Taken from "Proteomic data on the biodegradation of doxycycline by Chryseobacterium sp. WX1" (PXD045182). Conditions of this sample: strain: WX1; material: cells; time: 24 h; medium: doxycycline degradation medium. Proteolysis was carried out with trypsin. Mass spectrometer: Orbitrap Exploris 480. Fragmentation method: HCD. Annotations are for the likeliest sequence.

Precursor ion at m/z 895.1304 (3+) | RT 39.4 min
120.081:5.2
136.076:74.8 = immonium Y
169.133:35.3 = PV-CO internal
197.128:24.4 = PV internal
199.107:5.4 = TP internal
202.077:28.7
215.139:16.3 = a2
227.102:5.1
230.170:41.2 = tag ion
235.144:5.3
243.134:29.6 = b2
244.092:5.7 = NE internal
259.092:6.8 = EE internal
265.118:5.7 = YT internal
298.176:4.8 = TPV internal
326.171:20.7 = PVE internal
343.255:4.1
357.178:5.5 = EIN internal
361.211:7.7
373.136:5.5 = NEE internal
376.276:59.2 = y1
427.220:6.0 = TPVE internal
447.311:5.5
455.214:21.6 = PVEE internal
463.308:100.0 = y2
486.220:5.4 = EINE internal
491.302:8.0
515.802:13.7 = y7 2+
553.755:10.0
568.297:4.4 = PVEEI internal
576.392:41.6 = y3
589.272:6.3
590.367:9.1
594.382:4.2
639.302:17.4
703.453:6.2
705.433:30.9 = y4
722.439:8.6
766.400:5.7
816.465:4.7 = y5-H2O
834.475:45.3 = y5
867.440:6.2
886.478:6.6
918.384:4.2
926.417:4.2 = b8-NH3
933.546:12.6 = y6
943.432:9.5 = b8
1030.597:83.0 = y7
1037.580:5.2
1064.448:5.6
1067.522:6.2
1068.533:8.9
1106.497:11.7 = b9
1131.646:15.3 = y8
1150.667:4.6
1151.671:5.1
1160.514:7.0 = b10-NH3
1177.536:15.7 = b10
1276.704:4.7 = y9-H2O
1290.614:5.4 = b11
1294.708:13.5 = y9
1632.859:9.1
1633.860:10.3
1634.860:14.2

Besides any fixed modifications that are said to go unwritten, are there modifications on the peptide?
Yes. To be listed: a TMT 6/10/11-plex tag on K21.

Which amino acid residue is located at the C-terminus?
Lysine, written K.

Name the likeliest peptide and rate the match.
IEINEETNYALVYTPVEEISK[TMT6plex]
Posterior probability: 90%

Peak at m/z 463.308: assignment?
Assignment for m/z 463.308: y2, i.e. the last 2 residues (SK), charge 1+.

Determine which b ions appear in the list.
b2, b8, b9, b10 and b11.

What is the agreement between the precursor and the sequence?
The calculated value is m/z 895.1354, and the resulting error is -5.6 ppm.